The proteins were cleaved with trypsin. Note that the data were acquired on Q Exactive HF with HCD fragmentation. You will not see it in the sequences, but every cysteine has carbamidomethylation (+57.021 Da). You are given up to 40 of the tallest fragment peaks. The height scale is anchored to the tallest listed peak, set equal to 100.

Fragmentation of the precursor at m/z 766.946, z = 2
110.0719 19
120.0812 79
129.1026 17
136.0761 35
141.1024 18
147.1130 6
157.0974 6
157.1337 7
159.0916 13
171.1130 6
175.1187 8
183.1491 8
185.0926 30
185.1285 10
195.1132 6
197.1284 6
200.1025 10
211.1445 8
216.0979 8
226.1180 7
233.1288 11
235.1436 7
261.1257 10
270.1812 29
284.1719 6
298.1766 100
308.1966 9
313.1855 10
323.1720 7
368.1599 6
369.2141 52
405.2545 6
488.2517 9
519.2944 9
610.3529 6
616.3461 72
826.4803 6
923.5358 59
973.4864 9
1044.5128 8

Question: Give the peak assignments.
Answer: [(147.1130, "y1"), (519.2944, "y4"), (616.3461, "y5"), (826.4803, "y7"), (923.5358, "y8"), (185.0926, "b2"), (298.1766, "b3"), (369.2141, "b4"), (610.3529, "b6"), (129.1026, "y1-H2O"), (157.0974, "a2"), (270.1812, "a3"), (157.1337, "AL-CO internal"), (183.1491, "LP-CO internal"), (185.1285, "AL internal"), (195.1132, "PP internal"), (200.1025, "AQ internal"), (211.1445, "LP internal"), (226.1180, "PQ internal"), (308.1966, "LPP internal"), (313.1855, "LAQ internal"), (323.1720, "PPQ internal"), (120.0812, "F immonium")]

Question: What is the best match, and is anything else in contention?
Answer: [Acetyl]-AALAQLPPLPPQFK
Probability: 0.99

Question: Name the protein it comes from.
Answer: Vesicle trafficking 1 (VTA1, A0ABI7WS36), residues 2 to 15.

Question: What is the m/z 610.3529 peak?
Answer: Identity of m/z 610.3529: b6 - the first 6 residues (AALAQL), charge 1+.

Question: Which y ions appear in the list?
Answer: y1, y4, y5, y7 and y8.

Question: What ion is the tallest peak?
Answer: m/z 298.1766 is identified as b3, representing the first 3 residues (AAL), charge 1+.